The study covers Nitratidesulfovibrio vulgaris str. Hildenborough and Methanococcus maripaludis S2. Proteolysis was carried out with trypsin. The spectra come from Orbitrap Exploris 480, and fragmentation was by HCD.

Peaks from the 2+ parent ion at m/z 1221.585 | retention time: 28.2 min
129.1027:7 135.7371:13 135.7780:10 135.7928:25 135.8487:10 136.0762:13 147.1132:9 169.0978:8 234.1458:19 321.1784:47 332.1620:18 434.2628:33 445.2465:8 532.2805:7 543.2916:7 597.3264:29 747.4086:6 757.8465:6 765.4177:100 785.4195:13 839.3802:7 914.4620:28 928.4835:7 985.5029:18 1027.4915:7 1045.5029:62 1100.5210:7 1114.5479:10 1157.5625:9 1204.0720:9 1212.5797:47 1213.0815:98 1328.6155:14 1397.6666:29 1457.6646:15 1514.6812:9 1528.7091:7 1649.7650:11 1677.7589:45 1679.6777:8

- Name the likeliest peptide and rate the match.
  {"EISGRLEEMPGEEGYPAYLSSK": "high"}

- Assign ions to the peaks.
  129.1027 y1-H2O, 136.0762 imm. Y, 147.1132 y1, 169.0978 internal PA, 234.1458 y2, 321.1784 y3, 332.1620 internal YPA, 434.2628 y4, 445.2465 internal PAYL, 532.2805 internal PAYLS, 543.2916 b5, 597.3264 y5, 747.4086 y7-H2O, 757.8465 b14 2+, 765.4177 y7, 785.4195 b7, 839.3802 b15 2+, 914.4620 b8, 928.4835 y8, 985.5029 y9, 1027.4915 b9-H2O, 1045.5029 b9, 1100.5210 y20 2+, 1114.5479 y10, 1212.5797 parent-H2O 2+, 1213.0815 parent-NH3 2+, 1328.6155 b12, 1397.6666 y13, 1457.6646 b13, 1514.6812 b14, 1528.7091 y14, 1649.7650 a15, 1677.7589 b15